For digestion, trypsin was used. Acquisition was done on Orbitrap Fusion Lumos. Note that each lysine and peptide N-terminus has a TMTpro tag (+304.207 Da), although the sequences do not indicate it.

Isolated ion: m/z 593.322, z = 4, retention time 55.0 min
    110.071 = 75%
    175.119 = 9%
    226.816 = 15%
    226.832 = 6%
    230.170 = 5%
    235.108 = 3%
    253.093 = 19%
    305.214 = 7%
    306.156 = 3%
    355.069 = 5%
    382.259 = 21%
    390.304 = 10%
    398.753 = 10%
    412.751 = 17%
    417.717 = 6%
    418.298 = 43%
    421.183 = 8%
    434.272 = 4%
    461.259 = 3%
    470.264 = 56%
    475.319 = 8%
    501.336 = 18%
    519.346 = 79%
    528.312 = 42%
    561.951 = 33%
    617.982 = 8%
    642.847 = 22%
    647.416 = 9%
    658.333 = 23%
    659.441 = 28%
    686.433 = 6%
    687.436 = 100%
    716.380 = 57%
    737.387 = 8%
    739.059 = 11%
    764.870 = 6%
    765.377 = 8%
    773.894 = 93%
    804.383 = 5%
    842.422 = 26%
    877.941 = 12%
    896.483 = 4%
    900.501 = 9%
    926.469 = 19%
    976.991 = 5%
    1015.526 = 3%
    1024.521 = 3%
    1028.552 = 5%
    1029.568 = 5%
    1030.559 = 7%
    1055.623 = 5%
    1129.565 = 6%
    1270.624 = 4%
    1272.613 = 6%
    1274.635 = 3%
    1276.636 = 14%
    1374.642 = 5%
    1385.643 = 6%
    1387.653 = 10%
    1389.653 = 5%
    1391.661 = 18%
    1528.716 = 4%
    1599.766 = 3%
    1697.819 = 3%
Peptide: ITPAHDFNDYEVGKR (99%)
Modified residues: only the fixed ones
Formula: C94[13C]14H166N24[15N]4O31
Monoisotopic mass: 2369.2625 Da
Bonds covered: 10 of 14
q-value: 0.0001
Ion assignments: {"immonium H": 110.071, "y1": 175.119, "internal HD": 253.093, "tag ion": 305.214, "internal PAH": 306.156, "y4^2+": 382.259, "a1": 390.304, "b5^2+": 412.751, "b1": 418.298, "internal PAHD": 421.183, "b6-H2O^2+": 461.259, "b6^2+": 470.264, "b2-H2O": 501.336, "b2": 519.346, "y6^2+": 528.312, "y11^3+": 561.951, "y13^3+": 617.982, "y8^2+": 642.847, "y3-NH3": 647.416, "b9^2+": 658.333, "a4": 659.441, "b4": 687.436, "y9^2+": 716.380, "y10-NH3^2+": 765.377, "y10^2+": 773.894, "b11^2+": 804.383, "y11^2+": 842.422, "y12^2+": 877.941, "y13^2+": 926.469, "y14^2+": 976.991, "y6": 1055.623}